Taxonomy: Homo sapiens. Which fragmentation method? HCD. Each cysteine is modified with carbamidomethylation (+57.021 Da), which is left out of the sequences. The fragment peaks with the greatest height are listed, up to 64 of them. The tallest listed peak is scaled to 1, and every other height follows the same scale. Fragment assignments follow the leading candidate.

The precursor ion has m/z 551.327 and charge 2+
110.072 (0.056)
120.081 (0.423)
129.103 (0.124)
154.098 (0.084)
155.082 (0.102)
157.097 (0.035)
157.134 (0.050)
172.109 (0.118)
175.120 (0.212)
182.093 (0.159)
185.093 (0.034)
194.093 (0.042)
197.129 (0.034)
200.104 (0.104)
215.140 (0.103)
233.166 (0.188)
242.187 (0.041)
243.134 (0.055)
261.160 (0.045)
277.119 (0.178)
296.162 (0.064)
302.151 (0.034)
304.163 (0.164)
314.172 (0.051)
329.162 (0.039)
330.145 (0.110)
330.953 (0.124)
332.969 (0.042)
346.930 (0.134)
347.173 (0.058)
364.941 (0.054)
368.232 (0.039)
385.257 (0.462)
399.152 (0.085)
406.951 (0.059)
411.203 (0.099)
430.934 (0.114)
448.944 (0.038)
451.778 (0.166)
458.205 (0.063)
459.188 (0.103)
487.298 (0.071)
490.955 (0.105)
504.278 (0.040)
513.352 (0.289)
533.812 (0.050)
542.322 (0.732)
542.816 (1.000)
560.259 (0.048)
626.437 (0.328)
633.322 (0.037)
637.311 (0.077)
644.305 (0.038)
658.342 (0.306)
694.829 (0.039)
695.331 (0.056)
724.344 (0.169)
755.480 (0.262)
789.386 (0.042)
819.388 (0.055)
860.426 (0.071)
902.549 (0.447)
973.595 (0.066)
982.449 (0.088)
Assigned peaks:
  120.081 imm F
  172.109 a2
  175.120 y1
  182.093 b2-H2O
  200.104 b2
  215.140 int EL-CO
  242.187 int LK
  243.134 int EL
  277.119 int FE
  329.162 b3-H2O
  330.145 b3-NH3
  347.173 b3
  368.232 y3-NH3
  385.257 y3
  451.778 y7++
  458.205 b4-H2O
  459.188 b4-NH3
  487.298 y8++
  513.352 y4
  542.322 precursor-H2O++
  542.816 precursor-NH3++
  626.437 y5
  755.480 y6
  902.549 y7
  973.595 y8
First choice: QAFELKPLR [confident]
Mods: none
Elemental formula: C51H84N14O13
Share of listed intensity explained: 65%
Backbone bonds with an ion: 7 of 8
Species: Homo sapiens
Measured neutral mass: 1100.639 Da
Order not fixed by the main ion series: P7-L8